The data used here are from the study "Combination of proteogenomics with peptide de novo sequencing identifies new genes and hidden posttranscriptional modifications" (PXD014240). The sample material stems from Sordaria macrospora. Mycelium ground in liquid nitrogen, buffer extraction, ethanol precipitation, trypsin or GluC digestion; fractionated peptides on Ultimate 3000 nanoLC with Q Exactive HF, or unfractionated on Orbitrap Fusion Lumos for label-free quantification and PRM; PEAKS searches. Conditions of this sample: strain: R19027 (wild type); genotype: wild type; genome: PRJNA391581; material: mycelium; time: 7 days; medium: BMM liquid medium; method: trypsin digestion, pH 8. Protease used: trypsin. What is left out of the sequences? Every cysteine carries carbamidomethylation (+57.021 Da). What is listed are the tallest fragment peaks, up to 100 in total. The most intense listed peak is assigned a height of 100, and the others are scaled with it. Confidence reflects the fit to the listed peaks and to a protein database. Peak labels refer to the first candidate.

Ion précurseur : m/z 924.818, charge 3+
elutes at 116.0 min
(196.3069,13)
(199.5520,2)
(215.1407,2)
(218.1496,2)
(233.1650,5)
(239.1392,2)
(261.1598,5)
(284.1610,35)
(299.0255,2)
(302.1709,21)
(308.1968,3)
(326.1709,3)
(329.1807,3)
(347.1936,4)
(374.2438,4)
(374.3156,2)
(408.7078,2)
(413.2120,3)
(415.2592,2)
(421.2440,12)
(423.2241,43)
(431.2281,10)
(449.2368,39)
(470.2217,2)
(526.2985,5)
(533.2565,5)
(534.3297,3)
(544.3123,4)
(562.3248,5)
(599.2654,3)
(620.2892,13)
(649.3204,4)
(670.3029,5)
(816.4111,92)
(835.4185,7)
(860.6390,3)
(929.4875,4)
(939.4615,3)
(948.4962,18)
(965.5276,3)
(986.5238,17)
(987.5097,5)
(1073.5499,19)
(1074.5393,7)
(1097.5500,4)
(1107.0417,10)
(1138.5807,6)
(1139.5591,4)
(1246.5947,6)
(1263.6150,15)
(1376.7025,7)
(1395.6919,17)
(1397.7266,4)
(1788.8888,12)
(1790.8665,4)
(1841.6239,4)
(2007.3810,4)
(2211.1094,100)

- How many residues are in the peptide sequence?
  Length: 26 residues.

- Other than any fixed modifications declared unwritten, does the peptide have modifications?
  Yes: oxidation to kynurenine on W15.

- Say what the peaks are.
  218.1496: y2 +AK
347.1936: y3 +E
533.2565: y5 +AD
620.2892: y6 +S
816.4111: y8 +PV
408.7078: y8++
929.4875: y9 +L
986.5238: y10 +G
1073.5499: y11 +S
1263.6150: y12 +W[+3.9949]
1376.7025: y13 +I
1788.8888: y17
2211.1094: y21
302.1709: b3 +STL
449.2368: b4 +F
562.3248: b5 +I
329.1807: y3-H2O
1246.5947: y12-NH3
1097.5500: y21-NH3++
284.1610: b3-H2O
431.2281: b4-H2O
544.3123: b5-H2O
421.2440: a4
534.3297: a5
215.1407: int TL
233.1650: int LF-CO
261.1598: int LF
308.1968: int IPP
326.1709: int PID
374.2438: int LFI
423.2241: int PPID
470.2217: int PVSAD
599.2654: int PVSADE
649.3204: int PPIDPE

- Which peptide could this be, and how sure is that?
  STLFIPPIDPESVIW[+3.9949]SGLPVSADEAK
Confidence in the match: 90%
Competing matches: none close

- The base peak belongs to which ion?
  The peak at m/z 2211.1094 is assigned to y21, which represents the last 21 residues (PPIDPESVIWSGLPVSADEAK), charge 1+.